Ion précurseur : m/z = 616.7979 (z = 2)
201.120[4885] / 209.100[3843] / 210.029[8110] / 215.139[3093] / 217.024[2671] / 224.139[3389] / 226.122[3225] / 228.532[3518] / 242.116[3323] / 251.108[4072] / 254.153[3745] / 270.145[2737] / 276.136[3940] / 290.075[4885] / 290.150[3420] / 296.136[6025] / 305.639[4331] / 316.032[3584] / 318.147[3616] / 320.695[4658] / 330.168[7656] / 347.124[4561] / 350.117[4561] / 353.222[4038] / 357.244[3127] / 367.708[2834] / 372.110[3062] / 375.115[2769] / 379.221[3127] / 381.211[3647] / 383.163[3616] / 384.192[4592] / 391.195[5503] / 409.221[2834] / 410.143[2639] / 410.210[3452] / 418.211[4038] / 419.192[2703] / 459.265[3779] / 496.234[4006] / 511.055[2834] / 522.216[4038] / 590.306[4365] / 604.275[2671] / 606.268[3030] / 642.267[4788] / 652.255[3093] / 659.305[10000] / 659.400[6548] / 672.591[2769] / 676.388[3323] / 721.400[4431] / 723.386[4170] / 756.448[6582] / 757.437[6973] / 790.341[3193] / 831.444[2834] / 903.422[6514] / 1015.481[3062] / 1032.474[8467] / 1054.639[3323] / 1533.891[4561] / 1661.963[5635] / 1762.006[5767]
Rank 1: SIEIMYDSFK, high, 99%
Mass error: +1.4 ppm
Cleavages seen: 6 of 9
From protein: Exoribonuclease II, mitochondrial (DSS1, P39112)
Location: 641-650
Species: Saccharomyces cerevisiae
Neutral mass: 1231.581 Da
Order taken from the database: S1-I2, S8-K10
Peaks accounted for:
- y5, 659.305
- y8, 1032.474
- b3, 330.168
- y7, 903.422
- b2, 201.120
- y5-NH3, 642.267
- y4, 496.234
- y3, 381.211
- y6, 790.341

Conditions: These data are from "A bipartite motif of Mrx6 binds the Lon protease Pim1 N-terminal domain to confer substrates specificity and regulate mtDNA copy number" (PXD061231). Organism(s): Saccharomyces cerevisiae. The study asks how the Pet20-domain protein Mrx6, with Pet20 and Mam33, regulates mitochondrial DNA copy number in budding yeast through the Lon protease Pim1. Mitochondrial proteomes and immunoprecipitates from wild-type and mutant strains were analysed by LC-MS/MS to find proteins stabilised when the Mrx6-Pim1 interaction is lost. Conditions of this sample: material: mitochondria. The protein sample was treated with trypsin for digestion. Note that the instrument was impact II. Charge deconvolution was applied to those fragments whose charge was readable.